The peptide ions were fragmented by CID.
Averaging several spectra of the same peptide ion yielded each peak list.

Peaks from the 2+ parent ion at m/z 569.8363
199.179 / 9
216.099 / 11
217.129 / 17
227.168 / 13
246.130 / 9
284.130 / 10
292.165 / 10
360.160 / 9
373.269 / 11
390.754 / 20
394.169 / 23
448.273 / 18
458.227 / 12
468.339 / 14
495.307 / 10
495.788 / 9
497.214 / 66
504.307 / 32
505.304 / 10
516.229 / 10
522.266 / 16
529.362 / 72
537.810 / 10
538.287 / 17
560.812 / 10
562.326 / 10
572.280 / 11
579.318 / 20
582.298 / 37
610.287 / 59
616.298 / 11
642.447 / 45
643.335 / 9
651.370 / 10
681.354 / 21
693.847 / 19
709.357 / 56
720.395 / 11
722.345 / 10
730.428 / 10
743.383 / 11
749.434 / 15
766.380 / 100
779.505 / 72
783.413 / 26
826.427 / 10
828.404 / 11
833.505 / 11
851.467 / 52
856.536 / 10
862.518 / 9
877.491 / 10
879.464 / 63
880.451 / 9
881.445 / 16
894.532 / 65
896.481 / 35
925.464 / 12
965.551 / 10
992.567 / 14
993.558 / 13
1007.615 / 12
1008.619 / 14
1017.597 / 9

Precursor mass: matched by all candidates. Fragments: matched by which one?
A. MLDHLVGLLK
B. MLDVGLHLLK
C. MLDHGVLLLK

A, that is, MLDHLVGLLK.

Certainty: 0.99
Identified fragments:
199.179,LL-CO internal
217.129,a2
227.168,LL internal
360.160,b3
373.269,y3
495.307,y9-H2O²⁺
495.788,y9-NH3²⁺
497.214,b4
504.307,y9²⁺
529.362,y5
560.812,precursor-H2O²⁺
582.298,a5
610.287,b5
642.447,y6
709.357,b6
766.380,b7
779.505,y7
851.467,a8
877.491,y8-NH3
879.464,b8
894.532,y8
992.567,b9
993.558,b9+i
1007.615,y9
1008.619,y9+i